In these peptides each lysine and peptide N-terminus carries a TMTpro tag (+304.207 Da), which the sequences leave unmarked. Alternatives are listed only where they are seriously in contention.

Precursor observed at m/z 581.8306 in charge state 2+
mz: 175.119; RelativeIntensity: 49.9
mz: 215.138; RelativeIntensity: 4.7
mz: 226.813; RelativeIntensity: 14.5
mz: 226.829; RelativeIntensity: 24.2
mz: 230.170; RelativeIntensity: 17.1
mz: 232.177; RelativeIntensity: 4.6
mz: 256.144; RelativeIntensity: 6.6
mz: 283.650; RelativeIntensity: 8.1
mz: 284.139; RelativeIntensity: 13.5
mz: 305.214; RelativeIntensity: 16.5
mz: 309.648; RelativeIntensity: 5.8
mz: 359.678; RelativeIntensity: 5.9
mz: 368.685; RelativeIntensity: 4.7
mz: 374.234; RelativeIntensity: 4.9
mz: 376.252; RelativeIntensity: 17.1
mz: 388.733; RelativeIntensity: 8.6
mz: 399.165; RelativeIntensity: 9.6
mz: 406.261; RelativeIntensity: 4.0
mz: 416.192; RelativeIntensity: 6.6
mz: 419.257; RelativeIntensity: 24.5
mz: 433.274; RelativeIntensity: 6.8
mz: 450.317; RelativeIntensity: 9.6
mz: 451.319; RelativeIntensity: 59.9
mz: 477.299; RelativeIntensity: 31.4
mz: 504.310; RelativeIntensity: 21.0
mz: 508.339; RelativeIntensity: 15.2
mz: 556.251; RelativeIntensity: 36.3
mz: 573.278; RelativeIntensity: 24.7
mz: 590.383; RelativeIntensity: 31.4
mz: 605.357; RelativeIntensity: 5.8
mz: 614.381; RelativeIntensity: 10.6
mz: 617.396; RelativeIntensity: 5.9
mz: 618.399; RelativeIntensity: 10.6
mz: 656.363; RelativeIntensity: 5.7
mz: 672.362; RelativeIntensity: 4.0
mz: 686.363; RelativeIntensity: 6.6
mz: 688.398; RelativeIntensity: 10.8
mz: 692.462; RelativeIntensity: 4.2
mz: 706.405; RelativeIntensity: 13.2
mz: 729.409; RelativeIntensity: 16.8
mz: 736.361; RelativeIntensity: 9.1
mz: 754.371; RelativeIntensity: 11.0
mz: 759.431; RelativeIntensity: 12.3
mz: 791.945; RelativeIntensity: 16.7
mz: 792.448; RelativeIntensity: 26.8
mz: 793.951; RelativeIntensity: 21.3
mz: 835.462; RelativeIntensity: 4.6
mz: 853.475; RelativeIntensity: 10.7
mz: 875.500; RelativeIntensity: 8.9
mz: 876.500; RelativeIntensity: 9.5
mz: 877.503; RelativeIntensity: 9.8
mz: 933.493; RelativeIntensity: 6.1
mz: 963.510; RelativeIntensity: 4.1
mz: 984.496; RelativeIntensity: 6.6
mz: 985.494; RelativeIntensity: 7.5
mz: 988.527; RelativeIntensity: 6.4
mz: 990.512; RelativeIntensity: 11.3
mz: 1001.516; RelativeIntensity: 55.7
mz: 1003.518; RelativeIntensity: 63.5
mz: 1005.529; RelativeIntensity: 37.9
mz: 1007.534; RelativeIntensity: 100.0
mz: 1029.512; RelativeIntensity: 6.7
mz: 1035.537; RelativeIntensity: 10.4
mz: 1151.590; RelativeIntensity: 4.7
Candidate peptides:
1. ATIPWDR: leaning, 80%
2. another sequence or form: doubtful, 20%
Observed mass: 1161.647 Da
Peaks accounted for:
mz: 175.119; RelativeIntensity: 49.9; label: y1
mz: 215.138; RelativeIntensity: 4.7; label: n/a
mz: 226.813; RelativeIntensity: 14.5; label: n/a
mz: 226.829; RelativeIntensity: 24.2; label: n/a
mz: 230.170; RelativeIntensity: 17.1; label: n/a
mz: 232.177; RelativeIntensity: 4.6; label: n/a
mz: 256.144; RelativeIntensity: 6.6; label: n/a
mz: 283.650; RelativeIntensity: 8.1; label: n/a
mz: 284.139; RelativeIntensity: 13.5; label: n/a
mz: 305.214; RelativeIntensity: 16.5; label: whole tag
mz: 309.648; RelativeIntensity: 5.8; label: n/a
mz: 359.678; RelativeIntensity: 5.9; label: n/a
mz: 368.685; RelativeIntensity: 4.7; label: n/a
mz: 374.234; RelativeIntensity: 4.9; label: n/a
mz: 376.252; RelativeIntensity: 17.1; label: b1
mz: 388.733; RelativeIntensity: 8.6; label: n/a
mz: 399.165; RelativeIntensity: 9.6; label: n/a
mz: 406.261; RelativeIntensity: 4.0; label: n/a
mz: 416.192; RelativeIntensity: 6.6; label: n/a
mz: 419.257; RelativeIntensity: 24.5; label: n/a
mz: 433.274; RelativeIntensity: 6.8; label: n/a
mz: 450.317; RelativeIntensity: 9.6; label: n/a
mz: 451.319; RelativeIntensity: 59.9; label: n/a
mz: 477.299; RelativeIntensity: 31.4; label: b2
mz: 504.310; RelativeIntensity: 21.0; label: n/a
mz: 508.339; RelativeIntensity: 15.2; label: n/a
mz: 556.251; RelativeIntensity: 36.3; label: y4-NH3
mz: 573.278; RelativeIntensity: 24.7; label: y4
mz: 590.383; RelativeIntensity: 31.4; label: b3
mz: 605.357; RelativeIntensity: 5.8; label: n/a
mz: 614.381; RelativeIntensity: 10.6; label: n/a
mz: 617.396; RelativeIntensity: 5.9; label: n/a
mz: 618.399; RelativeIntensity: 10.6; label: n/a
mz: 656.363; RelativeIntensity: 5.7; label: n/a
mz: 672.362; RelativeIntensity: 4.0; label: n/a
mz: 686.363; RelativeIntensity: 6.6; label: y5
mz: 688.398; RelativeIntensity: 10.8; label: n/a
mz: 692.462; RelativeIntensity: 4.2; label: n/a
mz: 706.405; RelativeIntensity: 13.2; label: n/a
mz: 729.409; RelativeIntensity: 16.8; label: n/a
mz: 736.361; RelativeIntensity: 9.1; label: n/a
mz: 754.371; RelativeIntensity: 11.0; label: n/a
mz: 759.431; RelativeIntensity: 12.3; label: n/a
mz: 791.945; RelativeIntensity: 16.7; label: n/a
mz: 792.448; RelativeIntensity: 26.8; label: n/a
mz: 793.951; RelativeIntensity: 21.3; label: n/a
mz: 835.462; RelativeIntensity: 4.6; label: n/a
mz: 853.475; RelativeIntensity: 10.7; label: n/a
mz: 875.500; RelativeIntensity: 8.9; label: n/a
mz: 876.500; RelativeIntensity: 9.5; label: n/a
mz: 877.503; RelativeIntensity: 9.8; label: n/a
mz: 933.493; RelativeIntensity: 6.1; label: n/a
mz: 963.510; RelativeIntensity: 4.1; label: n/a
mz: 984.496; RelativeIntensity: 6.6; label: n/a
mz: 985.494; RelativeIntensity: 7.5; label: n/a
mz: 988.527; RelativeIntensity: 6.4; label: n/a
mz: 990.512; RelativeIntensity: 11.3; label: n/a
mz: 1001.516; RelativeIntensity: 55.7; label: n/a
mz: 1003.518; RelativeIntensity: 63.5; label: n/a
mz: 1005.529; RelativeIntensity: 37.9; label: n/a
mz: 1007.534; RelativeIntensity: 100.0; label: n/a
mz: 1029.512; RelativeIntensity: 6.7; label: n/a
mz: 1035.537; RelativeIntensity: 10.4; label: n/a
mz: 1151.590; RelativeIntensity: 4.7; label: n/a

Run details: Proteins were subjected to digestion with trypsin. Mass spectrometer: Orbitrap Fusion Lumos.